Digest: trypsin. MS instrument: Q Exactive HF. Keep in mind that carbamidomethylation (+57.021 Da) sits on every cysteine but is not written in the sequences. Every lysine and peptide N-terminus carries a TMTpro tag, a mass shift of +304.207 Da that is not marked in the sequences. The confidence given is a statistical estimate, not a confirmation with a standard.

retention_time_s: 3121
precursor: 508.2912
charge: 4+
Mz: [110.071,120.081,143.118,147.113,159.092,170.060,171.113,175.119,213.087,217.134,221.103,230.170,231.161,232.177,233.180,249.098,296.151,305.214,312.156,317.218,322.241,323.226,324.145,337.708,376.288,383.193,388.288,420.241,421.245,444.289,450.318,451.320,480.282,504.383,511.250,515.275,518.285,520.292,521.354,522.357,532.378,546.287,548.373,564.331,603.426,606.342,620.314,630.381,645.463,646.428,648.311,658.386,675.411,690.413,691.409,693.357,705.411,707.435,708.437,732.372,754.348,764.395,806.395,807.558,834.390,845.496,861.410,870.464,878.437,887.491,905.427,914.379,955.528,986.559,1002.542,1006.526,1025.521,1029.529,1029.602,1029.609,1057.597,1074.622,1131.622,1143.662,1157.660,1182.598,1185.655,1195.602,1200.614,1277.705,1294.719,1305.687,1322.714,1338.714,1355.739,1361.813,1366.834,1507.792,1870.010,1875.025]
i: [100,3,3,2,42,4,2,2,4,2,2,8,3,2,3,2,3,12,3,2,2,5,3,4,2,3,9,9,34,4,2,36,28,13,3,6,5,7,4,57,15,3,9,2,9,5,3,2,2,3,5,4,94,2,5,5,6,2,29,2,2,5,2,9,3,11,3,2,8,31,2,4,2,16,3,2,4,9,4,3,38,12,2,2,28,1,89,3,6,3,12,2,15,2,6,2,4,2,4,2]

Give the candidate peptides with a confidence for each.
RVDPDVAQHWAK - confident, 99%

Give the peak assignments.
H immonium 110.07 | internal-VA-CO 143.12 | W immonium 159.09 | internal-VA 171.11 | internal-DP 213.09 | b1++ 231.16 | internal-HW-CO 296.15 | intact tag 305.21 | internal-VDP 312.16 | internal-HW 324.15 | internal-PDVA 383.19 | y1+ 451.32 | internal-PDVAQ 511.25 | b7-H2O++ 520.29 | y2+ 522.36 | internal-PDVAQH 648.31 | b3-NH3+ 658.39 | b3+ 675.41 | y3-NH3+ 691.41 | y3+ 708.44 | y4+ 845.50 | b5-NH3+ 870.46 | b5+ 887.49 | b6+ 986.56 | a7+ 1029.60 | b7+ 1057.60 | y7+ 1143.66 | a8+ 1157.66 | b8+ 1185.66 | a9+ 1294.72 | b9-NH3+ 1305.69 | b9+ 1322.71 | y9-NH3+ 1338.71 | y9+ 1355.74

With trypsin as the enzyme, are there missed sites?
The number of missed sites is 1: after R1.

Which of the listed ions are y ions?
y1, y2, y3, y4, y7 and y9.

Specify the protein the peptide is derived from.
NF-kappa-B inhibitor-interacting Ras-like protein 2 (Nkiras2, A6HJ49), residues 129 to 140.

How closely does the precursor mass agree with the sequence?
Theoretical m/z 508.2911; mass error +0.1 ppm.